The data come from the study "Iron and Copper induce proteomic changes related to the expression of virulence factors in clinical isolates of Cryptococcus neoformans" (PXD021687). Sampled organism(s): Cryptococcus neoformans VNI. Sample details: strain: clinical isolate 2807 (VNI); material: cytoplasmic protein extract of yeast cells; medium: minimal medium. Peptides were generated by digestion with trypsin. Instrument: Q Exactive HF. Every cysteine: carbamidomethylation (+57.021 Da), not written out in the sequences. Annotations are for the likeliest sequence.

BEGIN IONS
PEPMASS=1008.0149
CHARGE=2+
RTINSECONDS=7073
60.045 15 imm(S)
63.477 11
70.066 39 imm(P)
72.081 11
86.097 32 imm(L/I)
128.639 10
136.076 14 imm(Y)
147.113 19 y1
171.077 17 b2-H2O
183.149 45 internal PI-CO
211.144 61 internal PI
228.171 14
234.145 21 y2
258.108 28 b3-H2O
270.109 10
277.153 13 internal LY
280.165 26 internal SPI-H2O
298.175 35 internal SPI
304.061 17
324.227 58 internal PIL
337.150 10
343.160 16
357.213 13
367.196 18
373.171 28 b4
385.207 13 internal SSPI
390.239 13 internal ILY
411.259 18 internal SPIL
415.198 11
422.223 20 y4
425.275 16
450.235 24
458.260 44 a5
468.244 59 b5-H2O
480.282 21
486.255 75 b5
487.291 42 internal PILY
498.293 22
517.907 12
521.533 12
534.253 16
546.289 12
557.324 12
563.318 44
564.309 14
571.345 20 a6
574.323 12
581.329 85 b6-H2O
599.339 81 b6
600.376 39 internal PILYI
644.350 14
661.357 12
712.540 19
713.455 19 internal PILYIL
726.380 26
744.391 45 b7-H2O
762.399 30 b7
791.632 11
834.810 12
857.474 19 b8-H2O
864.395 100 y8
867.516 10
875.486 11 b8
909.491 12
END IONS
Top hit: TSSPILYILYPESETSSK 0.99
Formula: C91H143N19O32; Theoretical neutral mass: 2014.0147 Da; Precursor error: +0.3 ppm; Explained intensity: 71%; Backbone bonds with an ion: 9 of 17; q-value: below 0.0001; Protein match: GAMM1 protein (CNAG_06946, J9VKZ1); Position in protein: 263-280; Precursor neutral mass: 2014.015 Da; Order not shown by the fragments: T1-P4, L9-Y10, P11-E14, T15-S16